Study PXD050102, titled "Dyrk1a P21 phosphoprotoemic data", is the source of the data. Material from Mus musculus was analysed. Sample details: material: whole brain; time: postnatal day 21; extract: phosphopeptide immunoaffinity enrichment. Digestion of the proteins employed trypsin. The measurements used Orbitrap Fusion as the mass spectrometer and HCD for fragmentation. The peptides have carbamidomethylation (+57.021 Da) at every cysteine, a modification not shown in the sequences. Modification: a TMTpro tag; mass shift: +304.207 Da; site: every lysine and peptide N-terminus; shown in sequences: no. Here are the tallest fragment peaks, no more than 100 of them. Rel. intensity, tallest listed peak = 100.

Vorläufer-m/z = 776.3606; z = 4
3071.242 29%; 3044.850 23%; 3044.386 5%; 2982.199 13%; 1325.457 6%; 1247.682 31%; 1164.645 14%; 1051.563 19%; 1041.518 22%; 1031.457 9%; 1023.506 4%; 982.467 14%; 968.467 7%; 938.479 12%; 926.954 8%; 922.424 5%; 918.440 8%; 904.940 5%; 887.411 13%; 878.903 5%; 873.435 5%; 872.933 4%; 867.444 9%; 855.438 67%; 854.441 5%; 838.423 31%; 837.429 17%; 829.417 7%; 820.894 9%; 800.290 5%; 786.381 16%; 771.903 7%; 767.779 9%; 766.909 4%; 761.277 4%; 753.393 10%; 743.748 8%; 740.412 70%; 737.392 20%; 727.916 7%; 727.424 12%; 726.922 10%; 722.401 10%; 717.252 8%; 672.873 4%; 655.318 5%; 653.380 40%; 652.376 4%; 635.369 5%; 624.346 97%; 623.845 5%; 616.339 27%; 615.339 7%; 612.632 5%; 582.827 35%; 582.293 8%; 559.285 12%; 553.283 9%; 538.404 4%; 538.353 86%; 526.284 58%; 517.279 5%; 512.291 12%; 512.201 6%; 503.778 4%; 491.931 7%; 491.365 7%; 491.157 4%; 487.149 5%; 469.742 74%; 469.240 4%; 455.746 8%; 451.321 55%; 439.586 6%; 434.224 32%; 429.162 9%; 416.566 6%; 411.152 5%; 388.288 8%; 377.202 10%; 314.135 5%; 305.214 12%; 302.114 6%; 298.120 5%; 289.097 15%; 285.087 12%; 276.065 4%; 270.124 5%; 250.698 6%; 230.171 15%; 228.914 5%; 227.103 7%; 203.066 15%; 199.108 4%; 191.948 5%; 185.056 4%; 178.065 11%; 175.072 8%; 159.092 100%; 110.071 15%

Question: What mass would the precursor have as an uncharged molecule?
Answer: The m/z less the proton mass (1.00728), all multiplied by 4, is 3101.413 Da.

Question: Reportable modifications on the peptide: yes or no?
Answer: Yes: phosphorylation on T9.

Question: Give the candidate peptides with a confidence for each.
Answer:
1. SSHHNALLT(ph)PESDCQWDSDSK (firm, 99%)

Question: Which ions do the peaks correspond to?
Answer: 451.321 -> y1 | 538.353 -> y2 | 653.380 -> y3 | 740.412 -> y4 | 855.438 -> y5 | 1041.518 -> y6 | 616.339 -> b3 | 753.393 -> b4 | 377.202 -> b4²⁺ | 867.444 -> b5 | 434.224 -> b5²⁺ | 938.479 -> b6 | 469.742 -> b6²⁺ | 1051.563 -> b7 | 526.284 -> b7²⁺ | 1164.645 -> b8 | 582.827 -> b8²⁺ | 786.381 -> b11²⁺ | 887.411 -> b13²⁺ | 1031.457 -> b15²⁺ | 635.369 -> y3-H2O | 722.401 -> y4-H2O | 837.429 -> y5-H2O | 1023.506 -> y6-H2O | 517.279 -> b7-H2O²⁺ | 1247.682 -> b9-H3PO4 | 624.346 -> b9-H3PO4²⁺ | 672.873 -> b10-H3PO4²⁺ | 737.392 -> b11-H3PO4²⁺ | 820.894 -> b12-H2O²⁺ | 878.903 -> b13-NH3²⁺ | 918.440 -> b14-H3PO4²⁺ | 982.467 -> b15-H3PO4²⁺ | 175.072 -> int. SD-CO | 185.056 -> int. SD-H2O | 199.108 -> int. PE-CO | 203.066 -> int. SD | 227.103 -> int. PE | 276.065 -> int. DC | 289.097 -> int. CQ | 302.114 -> int. WD | 314.135 -> int. PES | 429.162 -> int. PESD | 491.157 -> int. SDCQ | 717.252 -> int. PESDCQ | 110.071 -> imm(H) | 159.092 -> imm(W) | 305.214 -> intact tag

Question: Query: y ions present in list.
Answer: y1, y2, y3, y4, y5 and y6.